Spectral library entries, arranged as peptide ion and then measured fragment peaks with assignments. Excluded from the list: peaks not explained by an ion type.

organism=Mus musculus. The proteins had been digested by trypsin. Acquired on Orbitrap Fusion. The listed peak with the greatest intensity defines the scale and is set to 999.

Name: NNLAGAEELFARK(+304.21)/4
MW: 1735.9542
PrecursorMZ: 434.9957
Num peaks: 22
120.0811 562 Imm-F
201.0992 97 a2
212.0674 323 b2-NH3
229.0939 999 b2
299.1724 81 int. NLA
305.2156 205 whole tag
325.1515 184 b3-NH3
339.7341 353 y3^2+
342.1786 542 b3
396.1899 100 b4-NH3
413.2688 740 y4^2+
451.3221 211 y1
453.2120 117 b5-NH3
469.8113 612 y5^2+
470.2386 118 b5
488.2995 109 int. LFAR
524.2484 107 b6-NH3
525.3278 94 y6-H2O^2+
534.3325 395 y6^2+
590.3979 128 y2-NH3
598.8531 79 y7^2+
661.4347 129 y3-NH3
Assignment confidence: secure, 99%